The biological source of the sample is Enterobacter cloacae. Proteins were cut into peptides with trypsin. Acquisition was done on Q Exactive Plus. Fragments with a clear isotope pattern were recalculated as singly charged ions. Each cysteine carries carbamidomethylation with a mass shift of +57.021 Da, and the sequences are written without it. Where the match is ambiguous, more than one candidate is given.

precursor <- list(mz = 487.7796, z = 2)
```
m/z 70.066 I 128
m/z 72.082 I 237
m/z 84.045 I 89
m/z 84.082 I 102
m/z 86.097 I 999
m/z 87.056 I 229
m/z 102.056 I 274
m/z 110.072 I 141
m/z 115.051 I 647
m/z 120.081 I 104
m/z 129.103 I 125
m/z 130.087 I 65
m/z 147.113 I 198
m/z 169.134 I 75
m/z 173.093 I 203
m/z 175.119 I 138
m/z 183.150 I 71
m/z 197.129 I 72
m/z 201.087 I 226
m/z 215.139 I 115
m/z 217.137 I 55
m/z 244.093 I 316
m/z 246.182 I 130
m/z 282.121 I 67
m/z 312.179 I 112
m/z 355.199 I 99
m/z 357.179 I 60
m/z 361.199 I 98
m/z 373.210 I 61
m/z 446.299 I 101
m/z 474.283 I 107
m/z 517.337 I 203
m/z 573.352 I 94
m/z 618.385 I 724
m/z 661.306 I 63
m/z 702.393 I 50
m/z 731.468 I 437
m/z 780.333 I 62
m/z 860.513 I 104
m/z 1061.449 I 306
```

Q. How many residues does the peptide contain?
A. 9 residues.

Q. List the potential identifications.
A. (+43.01)-AEITASLVK, 85%

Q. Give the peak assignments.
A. immonium V 72.08 | immonium E-H2O 84.05 | immonium K-NH3 84.08 | immonium L/I 86.10 | a(1) 87.06 | immonium E 102.06 | b(1) 115.05 | y(1)-H2O 129.10 | y(1)-NH3 130.09 | y(1) 147.11 | int(TA) 173.09 | y(4)-NH3++ 215.14 | b(2) 244.09 | y(2) 246.18 | b(3) 357.18 | int(ITAS) 373.21 | y(4) 446.30 | y(5) 517.34 | y(6) 618.39 | y(7) 731.47 | y(8) 860.51